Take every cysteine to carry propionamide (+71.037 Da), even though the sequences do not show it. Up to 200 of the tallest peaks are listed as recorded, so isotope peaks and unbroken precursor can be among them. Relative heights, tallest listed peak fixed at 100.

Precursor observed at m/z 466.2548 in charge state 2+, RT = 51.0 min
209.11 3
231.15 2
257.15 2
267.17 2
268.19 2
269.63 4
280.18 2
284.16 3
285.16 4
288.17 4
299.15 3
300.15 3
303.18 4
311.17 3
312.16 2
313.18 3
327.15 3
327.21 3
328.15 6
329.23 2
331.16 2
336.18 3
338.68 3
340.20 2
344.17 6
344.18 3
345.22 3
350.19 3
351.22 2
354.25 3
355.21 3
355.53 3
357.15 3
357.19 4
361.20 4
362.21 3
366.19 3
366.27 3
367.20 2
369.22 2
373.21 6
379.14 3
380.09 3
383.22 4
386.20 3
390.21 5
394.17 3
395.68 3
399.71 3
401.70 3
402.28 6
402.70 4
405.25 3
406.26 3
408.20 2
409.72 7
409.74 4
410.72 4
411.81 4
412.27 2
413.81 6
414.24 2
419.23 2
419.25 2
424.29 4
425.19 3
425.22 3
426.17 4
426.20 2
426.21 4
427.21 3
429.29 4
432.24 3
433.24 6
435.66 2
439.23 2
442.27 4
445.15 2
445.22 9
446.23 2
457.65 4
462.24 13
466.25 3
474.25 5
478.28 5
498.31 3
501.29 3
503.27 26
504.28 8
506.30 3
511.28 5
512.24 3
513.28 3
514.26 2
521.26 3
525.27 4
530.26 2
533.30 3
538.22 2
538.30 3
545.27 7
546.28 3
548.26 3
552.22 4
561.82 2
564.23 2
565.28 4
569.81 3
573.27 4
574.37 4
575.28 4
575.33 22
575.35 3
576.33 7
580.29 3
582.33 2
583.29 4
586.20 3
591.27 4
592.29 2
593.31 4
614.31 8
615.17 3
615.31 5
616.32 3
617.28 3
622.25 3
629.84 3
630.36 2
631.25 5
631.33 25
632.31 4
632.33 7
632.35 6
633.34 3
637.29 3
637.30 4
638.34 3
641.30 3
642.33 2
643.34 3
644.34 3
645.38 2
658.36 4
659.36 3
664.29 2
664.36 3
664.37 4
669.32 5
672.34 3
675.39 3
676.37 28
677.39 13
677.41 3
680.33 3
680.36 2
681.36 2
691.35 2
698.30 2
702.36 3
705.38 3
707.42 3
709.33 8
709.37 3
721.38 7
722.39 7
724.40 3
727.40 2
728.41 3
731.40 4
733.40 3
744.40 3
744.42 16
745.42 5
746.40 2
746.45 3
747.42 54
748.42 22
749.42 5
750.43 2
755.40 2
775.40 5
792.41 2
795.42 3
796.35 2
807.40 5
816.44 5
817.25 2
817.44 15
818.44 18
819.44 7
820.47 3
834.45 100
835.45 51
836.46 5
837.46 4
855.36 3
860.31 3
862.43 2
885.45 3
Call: PSATITWR 99%
Modified residues: none | Chemical formula: C42H66N12O12 | Calculated monoisotopic mass: 930.4923 Da | Share of listed intensity explained: 34% | Cleavages seen: 6 of 7 | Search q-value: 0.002 | Protein: Basement membrane-specific heparan sulfate proteoglycan core protein (HSPG2, P98160) | Residues: 1983-1990 | Cleavage: one end was not made by the enzyme | Stretches of unproven order: W7-R8
Fragment assignments:
  288.17 y4++
  344.17 y2-NH3
  361.20 y2
  373.21 internal SATI
  445.22 y3-NH3
  446.23 y3-NH3 iso1
  462.24 y3
  466.25 p++
  575.33 y4
  576.33 y4 iso1
  658.36 y5-H2O
  659.36 y5-H2O iso1
  676.37 y5
  747.42 y6
  748.42 y6 iso1
  749.42 y6 iso2
  816.44 y7-H2O
  834.45 y7
  835.45 y7 iso1
  836.46 y7 iso2
  837.46 y7 iso3

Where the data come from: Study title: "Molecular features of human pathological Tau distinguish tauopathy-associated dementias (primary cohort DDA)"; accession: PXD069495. The sample analysed here came from Homo sapiens. Recorded for this sample: material: cerebral cortex; clinical group: Alzheimer disease; extract: sarkosyl-insoluble fraction. Proteins were subjected to digestion with trypsin. Instrument for these spectra: timsTOF Pro.